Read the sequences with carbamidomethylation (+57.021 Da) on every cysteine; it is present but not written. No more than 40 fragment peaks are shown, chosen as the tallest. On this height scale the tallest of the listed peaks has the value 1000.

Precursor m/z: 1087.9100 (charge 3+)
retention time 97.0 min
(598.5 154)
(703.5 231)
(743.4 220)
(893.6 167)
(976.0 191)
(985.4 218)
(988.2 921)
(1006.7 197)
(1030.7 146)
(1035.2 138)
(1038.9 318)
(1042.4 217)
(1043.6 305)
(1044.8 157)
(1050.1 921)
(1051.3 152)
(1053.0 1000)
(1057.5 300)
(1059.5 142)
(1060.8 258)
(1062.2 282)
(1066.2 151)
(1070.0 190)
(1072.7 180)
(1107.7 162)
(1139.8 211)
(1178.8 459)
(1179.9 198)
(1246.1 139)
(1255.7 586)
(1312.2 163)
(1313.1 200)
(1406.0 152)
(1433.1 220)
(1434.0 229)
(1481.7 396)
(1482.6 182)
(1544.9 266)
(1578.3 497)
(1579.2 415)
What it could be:
* DGKPLKDSPNIQTSFLDNIATLNIFKTDR | 90%
Mods: none | Calculated monoisotopic mass: 3260.7041 Da | Error: +1.2 ppm | Matched intensity: 30% | Cleavages seen: 9 of 28 | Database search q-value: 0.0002 | Taxon: Mus musculus | Measured neutral mass: 3260.708 Da | Residues whose order the peaks leave open: D1-K3, L5-K6, D7-Q12, T13-D17, N18-I19, N23-R29
Labelled peaks: {"988.2": "y26+++", "1178.8": "y10", "1481.7": "y26++ or b14", "703.5": "y12++", "1433.1": "y25++", "985.4": "y17++", "1179.9": "y10 M+1", "1006.7": "y8", "893.6": "y7", "1312.2": "y23++", "1107.7": "y9", "1406.0": "y12"}

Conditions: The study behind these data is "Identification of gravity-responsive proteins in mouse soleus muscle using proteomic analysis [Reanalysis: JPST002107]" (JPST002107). This one is from Mus musculus. Proteins were digested with trypsin. Peptides were fragmented with CID and the spectra were recorded on LTQ Orbitrap Elite. MS2 resolution: low (0.5 m/z tolerance).